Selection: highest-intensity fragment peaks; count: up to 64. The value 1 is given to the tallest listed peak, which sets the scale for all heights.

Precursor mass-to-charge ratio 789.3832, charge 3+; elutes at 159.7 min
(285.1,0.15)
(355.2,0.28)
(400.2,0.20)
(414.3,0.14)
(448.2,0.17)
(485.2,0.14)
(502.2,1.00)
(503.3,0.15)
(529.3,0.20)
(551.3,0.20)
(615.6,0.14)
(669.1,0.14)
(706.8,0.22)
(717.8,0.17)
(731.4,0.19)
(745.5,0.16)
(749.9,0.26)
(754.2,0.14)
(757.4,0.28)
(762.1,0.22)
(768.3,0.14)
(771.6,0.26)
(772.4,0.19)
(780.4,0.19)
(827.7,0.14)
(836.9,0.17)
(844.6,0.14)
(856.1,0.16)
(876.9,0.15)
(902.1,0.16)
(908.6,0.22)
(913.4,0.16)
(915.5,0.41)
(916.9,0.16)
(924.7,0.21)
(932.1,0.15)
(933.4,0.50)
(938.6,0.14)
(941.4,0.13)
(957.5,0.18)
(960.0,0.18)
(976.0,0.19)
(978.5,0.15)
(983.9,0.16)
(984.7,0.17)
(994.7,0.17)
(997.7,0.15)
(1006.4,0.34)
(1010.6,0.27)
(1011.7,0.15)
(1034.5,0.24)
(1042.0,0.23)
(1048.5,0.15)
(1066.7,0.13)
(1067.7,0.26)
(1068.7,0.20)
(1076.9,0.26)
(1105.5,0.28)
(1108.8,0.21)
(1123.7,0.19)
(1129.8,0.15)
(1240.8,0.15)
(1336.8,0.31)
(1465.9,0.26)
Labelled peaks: y4 at 502.2; y7 +DNL at 844.6; y8 +A at 915.5; y10 +TL at 1129.8; b3 +[Carbamyl]-NLE at 400.2; b4 +E at 529.3; b9 at 1108.8; b13^2+ at 762.1; b16^2+ +DNL at 933.4; y4-17 at 485.2; y9-18 at 1010.6; b8-17 at 978.5; y4 13C at 503.3; y9-18 13C at 1011.7
Candidates:
* [Carbamyl]-NLEEPQQLLETLADNLPEQE (prob. 40%)

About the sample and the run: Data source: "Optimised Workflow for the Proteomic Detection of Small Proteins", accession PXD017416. Species sampled: Bacillus subtilis subsp. subtilis str. 168. The proteins had been digested by trypsin. Fragmented using CID. The fragment scans are low resolution (about ±0.5 m/z).